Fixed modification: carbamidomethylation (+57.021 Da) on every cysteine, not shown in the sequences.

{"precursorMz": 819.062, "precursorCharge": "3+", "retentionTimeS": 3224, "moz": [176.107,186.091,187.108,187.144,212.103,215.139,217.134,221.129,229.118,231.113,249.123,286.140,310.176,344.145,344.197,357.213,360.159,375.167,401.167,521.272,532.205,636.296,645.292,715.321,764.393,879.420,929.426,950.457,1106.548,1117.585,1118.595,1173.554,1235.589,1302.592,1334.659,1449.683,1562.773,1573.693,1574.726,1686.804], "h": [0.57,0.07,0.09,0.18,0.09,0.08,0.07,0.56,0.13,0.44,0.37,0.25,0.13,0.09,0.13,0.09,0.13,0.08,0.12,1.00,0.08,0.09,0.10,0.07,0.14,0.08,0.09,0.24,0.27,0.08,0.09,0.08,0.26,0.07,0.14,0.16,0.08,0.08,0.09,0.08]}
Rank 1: FTLGDMEVLDVEGVADKDPNYK (confidence 45%); alternatively FTLGDVEMLDVEGVADKDPNYK (confidence 40%)
Different peptides fit this precursor.
Observed mass: 2454.164 Da
Annotation under the best match:
| m/z | ion |
|---|---|
| 187.14 | int TL-CO |
| 212.10 | int PN |
| 215.14 | int TL |
| 221.13 | a2+ |
| 229.12 | int EV |
| 231.11 | b2-H2O+ |
| 249.12 | b2+ |
| 286.14 | int LGD |
| 310.18 | y2+ |
| 344.15 | int DVE |
| 344.20 | b3-H2O+ |
| 360.16 | int MEV |
| 375.17 | int PNY |
| 401.17 | int DVEG |
| 521.27 | y4+ |
| 636.30 | y5+ |
| 764.39 | y6+ |
| 879.42 | y7+ |
| 950.46 | y8+ |
| 1106.55 | y10+ |
| 1235.59 | y11+ |
| 1334.66 | y12+ |
| 1449.68 | y13+ |
| 1562.77 | y14+ |

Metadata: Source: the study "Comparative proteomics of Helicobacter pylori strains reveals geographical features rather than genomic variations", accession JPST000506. Conditions of this sample: organism: Helicobacter pylori. Protein digestion was performed with trypsin.